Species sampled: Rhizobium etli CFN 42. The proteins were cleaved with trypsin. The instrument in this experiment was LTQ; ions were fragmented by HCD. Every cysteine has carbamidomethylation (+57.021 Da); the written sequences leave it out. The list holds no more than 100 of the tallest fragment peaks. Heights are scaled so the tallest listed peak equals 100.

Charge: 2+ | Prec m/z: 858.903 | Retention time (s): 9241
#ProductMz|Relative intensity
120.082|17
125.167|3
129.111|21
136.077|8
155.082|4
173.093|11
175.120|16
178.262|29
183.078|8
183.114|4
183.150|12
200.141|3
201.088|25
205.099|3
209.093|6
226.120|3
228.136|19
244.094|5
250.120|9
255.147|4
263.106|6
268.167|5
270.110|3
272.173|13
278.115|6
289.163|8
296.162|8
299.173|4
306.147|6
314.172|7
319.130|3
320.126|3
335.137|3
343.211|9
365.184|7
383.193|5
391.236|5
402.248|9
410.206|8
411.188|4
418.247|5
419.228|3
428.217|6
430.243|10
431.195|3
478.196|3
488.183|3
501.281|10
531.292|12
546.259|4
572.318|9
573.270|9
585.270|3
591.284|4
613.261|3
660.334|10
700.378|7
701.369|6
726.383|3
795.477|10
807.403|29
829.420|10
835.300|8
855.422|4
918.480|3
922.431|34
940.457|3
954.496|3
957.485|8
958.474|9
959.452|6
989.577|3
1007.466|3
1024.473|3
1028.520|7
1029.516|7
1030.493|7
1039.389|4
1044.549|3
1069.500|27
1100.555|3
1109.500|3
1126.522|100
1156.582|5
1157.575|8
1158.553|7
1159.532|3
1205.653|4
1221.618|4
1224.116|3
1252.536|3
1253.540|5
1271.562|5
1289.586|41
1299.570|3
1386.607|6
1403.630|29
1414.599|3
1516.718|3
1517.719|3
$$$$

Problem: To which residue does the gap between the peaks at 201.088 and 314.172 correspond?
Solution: The gap comes to 113.084. The residue that fits is leucine or isoleucine (L/I), residue mass 113.084.

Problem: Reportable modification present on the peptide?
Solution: No modification to report.

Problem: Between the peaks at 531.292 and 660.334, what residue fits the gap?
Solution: Between the peaks lies a gap of 129.042, matching glutamate (E), for which the residue mass is 129.043.

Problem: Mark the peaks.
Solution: immonium F (120.082) | immonium Y (136.077) | a(2)+ (173.093) | y(1)+ (175.120) | b(2)-H2O+ (183.078) | internal-LN-CO (200.141) | b(2)+ (201.088) | internal-GF (205.099) | internal-LN (228.136) | internal-NY-CO (250.120) | internal-FD (263.106) | internal-NY (278.115) | y(2)+ (289.163) | b(3)-H2O+ (296.162) | internal-ALN (299.173) | b(3)+ (314.172) | internal-GFD (320.126) | internal-NYG (335.137) | y(3)+ (402.248) | b(4)-H2O+ (410.206) | b(4)-NH3+ (411.188) | b(4)+ (428.217) | y(4)+ (531.292) | b(5)-H2O+ (573.270) | b(5)+ (591.284) | y(5)+ (660.334) | y(6)+ (807.403) | y(7)+ (922.431) | y(8)+ (1069.500) | y(9)-NH3+ (1109.500) | y(9)+ (1126.522) | y(10)+ (1289.586) | y(11)-NH3+ (1386.607) | y(11)+ (1403.630) | y(12)+ (1516.718) | y(12)+ 13C (1517.719)

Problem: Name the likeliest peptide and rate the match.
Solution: EALNYGFDFEELNR
Reliability: confident

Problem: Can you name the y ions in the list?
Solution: y1, y2, y3, y4, y5, y6, y7, y8, y9, y10, y11 and y12.

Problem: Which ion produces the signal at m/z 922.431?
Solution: m/z 922.431 is labelled y(7)+, which refers to the last 7 residues (DFEELNR), charge 1+.

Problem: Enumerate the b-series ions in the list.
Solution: b2, b3, b4 and b5.